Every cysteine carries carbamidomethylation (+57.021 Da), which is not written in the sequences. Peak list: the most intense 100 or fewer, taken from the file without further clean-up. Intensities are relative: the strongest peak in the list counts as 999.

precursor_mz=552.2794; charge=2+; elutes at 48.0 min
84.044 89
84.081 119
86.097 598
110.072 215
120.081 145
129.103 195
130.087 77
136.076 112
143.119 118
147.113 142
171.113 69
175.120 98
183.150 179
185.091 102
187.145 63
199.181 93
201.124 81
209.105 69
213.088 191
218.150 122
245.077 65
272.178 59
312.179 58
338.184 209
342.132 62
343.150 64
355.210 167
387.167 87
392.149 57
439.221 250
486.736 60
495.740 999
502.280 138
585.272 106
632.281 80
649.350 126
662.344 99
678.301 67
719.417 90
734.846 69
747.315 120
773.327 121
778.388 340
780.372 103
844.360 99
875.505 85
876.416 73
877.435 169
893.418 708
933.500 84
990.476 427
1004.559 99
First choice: LPDEFFHAK, 99%
Calculated monoisotopic mass: 1102.5447 Da; Mass error: -0.5 ppm; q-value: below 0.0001; Species: Toxoplasma gondii; Measured neutral mass: 1102.544 Da; Residues whose order the peaks leave open: none
Interpreted peaks: 495.74 is y8++, 893.42 is y7+, 86.10 is imm(L/I), 990.48 is y8+, 778.39 is y6+, 110.07 is imm(H), 338.18 is y3-NH3+, 129.10 is y1-H2O+, 213.09 is int. PD, 183.15 is a2+, 355.21 is y3+, 120.08 is imm(F), 147.11 is y1+, 502.28 is y4+, 649.35 is y5+, 218.15 is y2+, 773.33 is int. PDEFFH, 84.08 is imm(K-NH3), 185.09 is int. PD-CO, 84.04 is imm(E-H2O), 201.12 is y2-NH3+, 130.09 is y1-NH3+, 209.11 is int. HA, 245.08 is int. DE, 342.13 is int. PDE, 486.74 is y8-H2O++, 392.15 is int. DEF

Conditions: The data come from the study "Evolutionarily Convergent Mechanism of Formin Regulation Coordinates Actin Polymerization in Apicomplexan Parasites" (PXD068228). Sample: Toxoplasma gondii ME49. Recorded for this sample: strain: ME49; extract: in-gel tryptic digest. Digestion of the proteins employed trypsin. The spectra were recorded on Orbitrap Eclipse.